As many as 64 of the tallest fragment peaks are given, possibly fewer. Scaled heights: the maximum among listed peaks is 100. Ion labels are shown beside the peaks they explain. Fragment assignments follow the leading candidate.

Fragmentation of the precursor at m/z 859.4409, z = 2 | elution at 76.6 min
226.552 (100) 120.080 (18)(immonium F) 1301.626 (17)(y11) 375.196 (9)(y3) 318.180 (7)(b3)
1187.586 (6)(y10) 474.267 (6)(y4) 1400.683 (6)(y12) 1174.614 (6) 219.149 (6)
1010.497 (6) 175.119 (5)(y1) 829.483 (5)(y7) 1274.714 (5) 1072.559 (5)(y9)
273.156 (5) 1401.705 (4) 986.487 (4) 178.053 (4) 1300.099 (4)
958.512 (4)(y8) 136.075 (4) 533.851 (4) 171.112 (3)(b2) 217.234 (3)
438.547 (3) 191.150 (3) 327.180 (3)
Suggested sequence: GLFVNDNEEIIVAER (very high, 99%)
Molecular formula: C75H120N20O26
Theoretical neutral mass: 1716.8683 Da
Error: -0.6 ppm
Bonds covered: 10 of 14
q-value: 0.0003
Order not fixed by the main ion series: G1-L2, E9-I11, A13-E14

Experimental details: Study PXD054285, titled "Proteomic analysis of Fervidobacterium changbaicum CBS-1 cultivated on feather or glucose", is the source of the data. This one is from Fervidobacterium changbaicum. Comparative shotgun proteomics of the thermophilic bacterium Fervidobacterium changbaicum CBS-1 grown anaerobically on chicken feather or glucose as sole carbon source. Cellular proteome and exoproteome were analysed to find enzymes involved in feather keratin degradation. The sample: strain: CBS-1; genome: CP026721. The proteins had been digested by trypsin. The spectra were recorded on Orbitrap Exploris 480.